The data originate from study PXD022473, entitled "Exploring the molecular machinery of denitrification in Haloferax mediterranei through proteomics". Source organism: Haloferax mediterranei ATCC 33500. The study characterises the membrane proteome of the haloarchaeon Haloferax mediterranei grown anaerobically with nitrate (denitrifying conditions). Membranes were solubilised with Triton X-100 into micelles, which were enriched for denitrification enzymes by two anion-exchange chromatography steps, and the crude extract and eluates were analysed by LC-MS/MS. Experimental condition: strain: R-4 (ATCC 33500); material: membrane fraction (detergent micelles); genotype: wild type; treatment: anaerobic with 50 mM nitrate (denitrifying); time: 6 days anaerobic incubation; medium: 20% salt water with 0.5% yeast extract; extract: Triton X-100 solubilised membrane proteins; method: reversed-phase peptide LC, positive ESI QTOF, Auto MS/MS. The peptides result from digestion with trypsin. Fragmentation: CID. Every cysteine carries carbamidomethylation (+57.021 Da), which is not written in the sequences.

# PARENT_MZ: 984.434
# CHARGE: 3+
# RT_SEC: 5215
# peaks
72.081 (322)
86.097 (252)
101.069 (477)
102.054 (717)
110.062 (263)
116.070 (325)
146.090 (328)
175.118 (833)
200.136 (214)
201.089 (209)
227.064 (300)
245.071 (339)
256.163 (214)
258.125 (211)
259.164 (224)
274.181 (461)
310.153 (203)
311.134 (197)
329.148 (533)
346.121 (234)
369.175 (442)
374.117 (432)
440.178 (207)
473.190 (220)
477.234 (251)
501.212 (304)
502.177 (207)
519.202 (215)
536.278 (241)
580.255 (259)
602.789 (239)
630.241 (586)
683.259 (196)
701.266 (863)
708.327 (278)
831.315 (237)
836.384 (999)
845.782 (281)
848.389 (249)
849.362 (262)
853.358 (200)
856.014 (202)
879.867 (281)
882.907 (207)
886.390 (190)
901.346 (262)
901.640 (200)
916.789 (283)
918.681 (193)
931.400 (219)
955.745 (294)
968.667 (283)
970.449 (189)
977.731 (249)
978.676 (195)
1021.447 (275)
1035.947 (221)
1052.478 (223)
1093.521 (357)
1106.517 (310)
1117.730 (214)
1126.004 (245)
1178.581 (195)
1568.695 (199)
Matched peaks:
- 72.08: imm V
- 86.10: imm L/I
- 101.07: imm Q
- 102.05: a1+
- 175.12: y1+
- 227.06: b2-H2O+
- 245.07: b2+
- 274.18: y2+
- 346.12: a3+
- 374.12: b3+
- 502.18: b4+
- 536.28: y4+
- 602.79: y11-H2O++
- 630.24: b5+
- 683.26: b6-H2O+
- 701.27: b6+
- 708.33: y6+
- 836.38: y7+
- 901.35: b8+
- 1052.48: y19-H2O++
- 1093.52: y10+
- 1126.00: y20++
Proposed peptides:
1) [Acetyl]-SDEQQAEAEQVDEEVESGIQDGDFVR | 90%
Chemical formula: C120H183N33O54
Explained intensity: 46%
Bond coverage: 12 of 25
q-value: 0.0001
Observed mass: 2950.280 Da